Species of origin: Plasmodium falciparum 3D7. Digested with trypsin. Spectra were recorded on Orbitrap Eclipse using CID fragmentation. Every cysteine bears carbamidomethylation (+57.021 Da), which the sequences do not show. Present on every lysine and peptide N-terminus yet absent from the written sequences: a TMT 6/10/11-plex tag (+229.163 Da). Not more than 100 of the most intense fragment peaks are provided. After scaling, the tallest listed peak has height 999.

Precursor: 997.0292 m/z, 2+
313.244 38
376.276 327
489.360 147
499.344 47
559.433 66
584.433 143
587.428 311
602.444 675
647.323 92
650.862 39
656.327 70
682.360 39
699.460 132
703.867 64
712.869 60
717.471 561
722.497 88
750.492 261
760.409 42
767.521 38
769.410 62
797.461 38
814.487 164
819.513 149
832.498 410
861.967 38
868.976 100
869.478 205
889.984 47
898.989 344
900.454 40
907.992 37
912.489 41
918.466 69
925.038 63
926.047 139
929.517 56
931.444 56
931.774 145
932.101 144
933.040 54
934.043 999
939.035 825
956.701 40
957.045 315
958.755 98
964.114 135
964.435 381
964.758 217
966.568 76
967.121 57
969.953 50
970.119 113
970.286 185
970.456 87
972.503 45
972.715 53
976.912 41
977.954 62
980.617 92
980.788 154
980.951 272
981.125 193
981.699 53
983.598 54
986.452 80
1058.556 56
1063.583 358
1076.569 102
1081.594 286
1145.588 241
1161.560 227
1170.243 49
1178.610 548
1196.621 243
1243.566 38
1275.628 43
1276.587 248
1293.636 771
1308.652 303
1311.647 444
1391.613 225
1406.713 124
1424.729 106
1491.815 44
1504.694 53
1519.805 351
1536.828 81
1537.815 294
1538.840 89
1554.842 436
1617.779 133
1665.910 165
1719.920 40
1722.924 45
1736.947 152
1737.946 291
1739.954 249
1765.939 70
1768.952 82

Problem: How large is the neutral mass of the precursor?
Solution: 1992.044 Da, found by subtracting 1.00728 from the m/z and multiplying the difference by 2.

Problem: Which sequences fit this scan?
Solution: KYS(+79.97)EDDDIIK
Certainty: confident

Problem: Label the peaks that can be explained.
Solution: 1293.64 [b7-H3PO4], 602.44 [y3], 717.47 [y4], 1178.61 [b6-H3PO4], 832.50 [y5], 1063.58 [b5-H3PO4], 1519.81 [b9-H3PO4], 376.28 [y1], 587.43 [b1], 1308.65 [y9-H3PO4], 750.49 [b2], 1276.59 [b6], 1145.59 [y8-H3PO4], 1161.56 [b5], 1391.61 [b7], 814.49 [y5-H2O], 819.51 [b3-H3PO4], 489.36 [y2], 584.43 [y3-H2O], 1617.78 [b9], 699.46 [y4-H2O], 1406.71 [b8-H3PO4], 1076.57 [y7], 647.32 [b7-H3PO4 2+], 722.50 [a2], 559.43 [a1], 703.87 [b8-H3PO4 2+], 1058.56 [y7-H2O], 929.52 [y6-H2O], 1504.69 [b8], 760.41 [b9-H3PO4 2+], 1243.57 [y8]

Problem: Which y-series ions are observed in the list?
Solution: y1, y2, y3, y4, y5, y7 and y8.

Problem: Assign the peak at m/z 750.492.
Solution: m/z 750.492, ion b2, the first 2 residues (KY), charge 1+.

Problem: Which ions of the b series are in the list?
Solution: b1, b2, b5, b6, b7, b8 and b9.